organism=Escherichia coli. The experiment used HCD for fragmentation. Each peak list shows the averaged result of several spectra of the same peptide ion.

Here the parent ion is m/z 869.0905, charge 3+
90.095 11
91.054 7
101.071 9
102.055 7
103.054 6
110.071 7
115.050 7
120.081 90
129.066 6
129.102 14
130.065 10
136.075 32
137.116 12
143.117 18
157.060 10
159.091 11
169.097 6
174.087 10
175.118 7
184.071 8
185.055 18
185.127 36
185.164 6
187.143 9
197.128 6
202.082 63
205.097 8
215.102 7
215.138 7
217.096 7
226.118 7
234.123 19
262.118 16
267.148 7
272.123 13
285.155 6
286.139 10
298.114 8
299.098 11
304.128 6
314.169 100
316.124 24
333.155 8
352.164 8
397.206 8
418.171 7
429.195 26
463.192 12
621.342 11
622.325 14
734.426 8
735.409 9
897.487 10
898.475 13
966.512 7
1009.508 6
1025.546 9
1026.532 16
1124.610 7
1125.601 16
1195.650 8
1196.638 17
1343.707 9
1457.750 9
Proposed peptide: NSNFFGLVDGLN[+0.9840]FAVQ[+0.9840]YLGK[+0.9840]NER
Reliability: 35%
Alternative assignments: NSNFFGLVDGLN[+0.9840]FAVQYLGK[+0.9840]N[+0.9840]ER - 15%; none of these - 50%
Marked peaks (best match): 175.118 = y1 | 202.082 = b2 | 316.124 = b3 | 463.192 = b4 | 184.071 = b2-H2O | 185.055 = b2-NH3 | 298.114 = b3-H2O | 299.098 = b3-NH3 | 174.087 = a2 | 272.123 = int. VDG | 286.139 = int. DGL | 352.164 = int. FFG | 102.055 = immonium E | 120.081 = immonium F | 136.075 = immonium Y